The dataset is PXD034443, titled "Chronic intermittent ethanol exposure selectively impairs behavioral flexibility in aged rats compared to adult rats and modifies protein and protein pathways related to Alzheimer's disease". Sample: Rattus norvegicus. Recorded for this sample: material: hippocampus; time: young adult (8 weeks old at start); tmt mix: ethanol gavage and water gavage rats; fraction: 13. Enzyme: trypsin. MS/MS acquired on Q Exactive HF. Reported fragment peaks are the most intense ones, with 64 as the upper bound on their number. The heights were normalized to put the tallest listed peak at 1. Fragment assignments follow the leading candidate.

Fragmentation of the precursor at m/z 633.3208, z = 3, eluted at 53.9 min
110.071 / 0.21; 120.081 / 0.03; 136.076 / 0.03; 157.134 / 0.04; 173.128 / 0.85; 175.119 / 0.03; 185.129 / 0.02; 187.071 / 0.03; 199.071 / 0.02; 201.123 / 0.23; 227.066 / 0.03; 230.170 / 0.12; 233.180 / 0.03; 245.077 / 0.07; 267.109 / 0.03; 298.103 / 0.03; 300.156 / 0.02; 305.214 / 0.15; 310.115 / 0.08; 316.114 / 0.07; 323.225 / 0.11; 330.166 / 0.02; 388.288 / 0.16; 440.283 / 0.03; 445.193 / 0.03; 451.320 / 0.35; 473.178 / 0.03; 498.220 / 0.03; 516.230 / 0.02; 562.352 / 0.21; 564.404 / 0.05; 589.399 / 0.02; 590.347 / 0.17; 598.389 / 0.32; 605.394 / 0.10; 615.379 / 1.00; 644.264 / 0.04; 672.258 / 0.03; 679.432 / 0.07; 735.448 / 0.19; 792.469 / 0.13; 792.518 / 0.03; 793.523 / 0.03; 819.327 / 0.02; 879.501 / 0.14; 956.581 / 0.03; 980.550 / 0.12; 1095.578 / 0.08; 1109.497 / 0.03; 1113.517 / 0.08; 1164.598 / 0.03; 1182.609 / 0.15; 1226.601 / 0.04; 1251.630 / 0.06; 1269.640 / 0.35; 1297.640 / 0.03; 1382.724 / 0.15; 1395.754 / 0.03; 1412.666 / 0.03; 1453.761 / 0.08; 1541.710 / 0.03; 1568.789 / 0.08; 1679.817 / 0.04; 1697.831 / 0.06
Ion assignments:
m/z 110.071: H immonium
m/z 120.081: F immonium
m/z 157.134: int. AL-CO
m/z 173.128: a2
m/z 185.129: int. AL
m/z 187.071: int. DA
m/z 201.123: b2
m/z 227.066: int. ED-H2O
m/z 245.077: int. ED
m/z 298.103: int. EDA-H2O
m/z 300.156: int. DAL
m/z 305.214: whole tag
m/z 316.114: int. EDA
m/z 330.166: b3
m/z 445.193: b4
m/z 451.320: y1
m/z 498.220: b5-H2O
m/z 516.230: b5
m/z 598.389: y2
m/z 735.448: y3
m/z 792.469: y4
m/z 879.501: y5
m/z 980.550: y6
m/z 1095.578: y7
m/z 1164.598: y8-H2O
m/z 1182.609: y8
m/z 1251.630: y9-H2O
m/z 1269.640: y9
m/z 1382.724: y10
m/z 1453.761: y11
m/z 1568.789: y12
m/z 1679.817: y13-H2O
m/z 1697.831: y13
Proposed sequence: SLEDALSSDTSGHFK[TMTpro]
How sure: high
Close rivals: none in contention
Mods: a TMTpro tag on K15
Chemical formula: C75[13C]7H129N19[15N]2O30
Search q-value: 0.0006
Measured neutral mass: 1896.941 Da
Order taken from the database: S1-L2